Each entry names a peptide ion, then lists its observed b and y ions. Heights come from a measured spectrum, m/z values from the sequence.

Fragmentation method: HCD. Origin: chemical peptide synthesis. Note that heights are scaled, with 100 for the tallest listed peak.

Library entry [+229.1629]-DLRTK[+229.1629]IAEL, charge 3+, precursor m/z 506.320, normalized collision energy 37
(132.102,6) y1
(307.695,6) b3^2
(345.197,78) b1
(458.281,5) b2
(530.340,34) y7^2
(536.848,1) b5^2
(586.882,100) y8^2
(593.390,1) b6^2
(802.524,1) y5
(903.571,2) y6

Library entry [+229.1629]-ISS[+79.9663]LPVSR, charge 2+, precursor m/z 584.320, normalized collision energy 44
(175.119,100) y1
(262.151,20) y2
(343.254,75) b1
(361.219,4) y3
(430.286,23) b2
(458.272,48) y4
(571.356,23) y5

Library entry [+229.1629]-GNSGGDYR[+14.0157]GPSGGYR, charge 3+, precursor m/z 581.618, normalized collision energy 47
(175.119,45) y1
(287.192,20) b1
(318.659,3) y6^2
(395.204,4) y3
(401.235,22) b2
(432.228,6) y8^2
(452.225,11) y4
(488.267,14) b3
(513.759,64) y9^2
(525.762,6) b8^2
(539.257,16) y5
(545.288,13) b4
(554.273,6) b9^2
(602.310,20) b5
(636.310,20) y6
(671.810,2) y13^2
(693.331,60) y7
(703.337,4) b13^2
(717.336,100) b6
(784.868,4) b14^2
(880.400,7) b7

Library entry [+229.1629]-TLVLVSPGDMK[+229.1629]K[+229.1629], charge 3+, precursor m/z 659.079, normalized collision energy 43
(331.218,66) b1
(367.270,2) y2^2
(376.276,35) y1
(432.791,51) y3^2
(444.302,89) b2
(490.304,6) y4^2
(518.815,2) y5^2
(543.370,100) b3
(567.341,32) y6^2
(610.857,24) y7^2
(656.454,69) b4
(660.391,6) y8^2
(716.934,7) y9^2
(733.534,6) y2
(755.523,24) b5
(766.468,3) y10^2
(842.555,11) b6
(864.574,11) y3
(1036.623,5) y5
(1111.656,3) b9
(1133.675,17) y6
(1220.707,10) y7
(1319.776,4) y8

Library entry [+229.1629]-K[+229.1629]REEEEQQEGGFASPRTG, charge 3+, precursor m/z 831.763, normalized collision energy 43
(177.087,11) y2
(372.268,11) b2^2
(430.241,80) y4
(436.790,14) b3^2
(501.311,26) b4^2
(517.273,22) y5
(565.832,39) b5^2
(588.310,28) y6
(630.353,61) b6^2
(694.383,48) b7^2
(735.378,28) y7
(758.412,34) b8^2
(792.400,33) y8
(822.933,28) b9^2
(849.421,95) y9
(851.444,38) b10^2
(879.955,100) b11^2
(953.489,35) b12^2
(978.464,45) y10
(989.008,19) b13^2
(1106.522,33) y11
(1234.581,19) y12

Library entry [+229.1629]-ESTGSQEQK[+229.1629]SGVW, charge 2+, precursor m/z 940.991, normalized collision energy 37
(359.213,60) b1
(446.245,23) b2
(547.292,20) b3
(604.314,17) b4
(691.346,21) b5
(717.385,43) b9^2
(760.901,34) b10^2
(789.412,100) b11^2
(805.477,22) y5
(819.405,26) b6
(838.946,54) b12^2
(933.536,26) y6
(948.447,33) b7
(1062.578,13) y7
(1076.506,26) b8
(1277.669,12) y9
(1334.690,10) y10

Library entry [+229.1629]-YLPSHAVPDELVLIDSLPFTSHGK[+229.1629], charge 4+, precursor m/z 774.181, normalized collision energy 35
(285.682,11) y3^2
(329.198,5) y4^2
(376.276,57) y1
(393.234,11) b1
(414.234,91) b5^2
(433.297,57) y2
(449.753,92) b6^2
(499.287,27) b7^2
(501.782,44) y7^2
(506.318,29) b2
(558.324,4) y8^2
(570.356,29) y3
(605.327,11) b9^2
(657.388,30) y4
(659.354,9) y10^2
(667.368,17) y16^3
(669.848,11) b10^2
(690.402,55) b4
(715.896,11) y11^2
(726.390,21) b11^2
(756.421,8) y19^3
(758.436,24) y5
(775.924,21) b12^2
(827.461,17) b5
(832.466,10) b13^2
(898.498,27) b6
(905.504,11) y6
(997.567,44) b7
(1002.557,100) y7
(1115.641,9) y8
(1202.673,10) y9
(1317.700,21) y10
(1430.784,11) y11
(1543.868,7) y12

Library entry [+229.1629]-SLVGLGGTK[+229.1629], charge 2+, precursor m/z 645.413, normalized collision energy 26
(317.202,28) b1
(376.276,23) y1
(430.286,50) b2
(477.323,8) y2
(529.355,97) b3
(534.345,22) y3
(586.376,26) b4
(591.366,80) y4
(699.460,56) b5
(756.482,16) b6
(761.472,100) y6
(860.540,35) y7
(914.551,12) b8

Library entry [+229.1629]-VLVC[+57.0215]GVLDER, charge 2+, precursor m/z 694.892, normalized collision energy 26
(175.119,13) y1
(304.162,100) y2
(329.239,14) b1
(419.188,1) y3
(442.323,10) b2
(541.391,9) b3
(631.341,1) y5
(688.362,4) y6
(701.422,4) b4
(758.443,4) b5
(848.393,7) y7
(857.512,8) b6
(947.461,8) y8
(970.596,7) b7
(1060.546,16) y9
(1085.623,81) b8
(1214.665,9) b9

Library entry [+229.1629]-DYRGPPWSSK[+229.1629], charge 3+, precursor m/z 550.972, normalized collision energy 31
(345.197,33) b1
(550.340,100) y3
(653.859,67) y9^2
(833.472,17) y5

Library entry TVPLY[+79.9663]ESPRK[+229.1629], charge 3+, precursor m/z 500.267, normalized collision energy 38
(201.123,12) b2
(315.218,6) y3^2
(358.734,12) y4^2
(376.276,17) y1
(423.256,6) y5^2
(544.771,45) y6^2
(601.313,84) y7^2
(649.839,100) y8^2